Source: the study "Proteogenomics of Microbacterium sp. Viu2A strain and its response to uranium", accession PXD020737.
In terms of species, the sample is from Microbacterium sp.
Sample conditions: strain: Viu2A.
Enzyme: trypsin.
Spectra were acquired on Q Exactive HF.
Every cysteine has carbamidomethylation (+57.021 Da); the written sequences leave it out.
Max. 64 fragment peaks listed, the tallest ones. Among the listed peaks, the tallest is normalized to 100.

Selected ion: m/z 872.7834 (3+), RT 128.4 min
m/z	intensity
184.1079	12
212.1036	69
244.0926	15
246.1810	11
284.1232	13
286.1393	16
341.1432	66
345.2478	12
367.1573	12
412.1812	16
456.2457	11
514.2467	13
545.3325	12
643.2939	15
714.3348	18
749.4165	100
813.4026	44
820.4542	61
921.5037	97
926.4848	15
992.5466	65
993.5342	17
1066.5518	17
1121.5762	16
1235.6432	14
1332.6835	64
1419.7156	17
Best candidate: AVIGDLDELASLSPNEATAGFAEVVK, 99%
Modifications: none
Calculated mass: 2615.3330 Da
Precursor error: -1.8 ppm
Backbone bonds with an ion: 14 of 25
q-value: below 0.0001
Source protein: 3-dehydroquinate synthase (aroB, A0AAJ5VEB3)
Position in protein: 165-190
Neutral mass: 2615.328 Da
Order not fixed by the main ion series: A1-D5, L6-E8, A10-L12, G20-F21, A22-E23, V25-K26
Peak labels:
* 246.18 = y2
* 345.25 = y3
* 545.33 = y5
* 749.42 = y7
* 820.45 = y8
* 921.50 = y9
* 992.55 = y10
* 1121.58 = y11
* 1235.64 = y12
* 1332.68 = y13
* 1419.72 = y14
* 456.25 = b5
* 813.40 = b8
* 926.48 = b9
* 1066.55 = b11-H2O
* 184.11 = internal PN-CO
* 212.10 = internal PN
* 244.09 = internal NE
* 286.14 = internal IGD
* 341.14 = internal PNE
* 412.18 = internal PNEA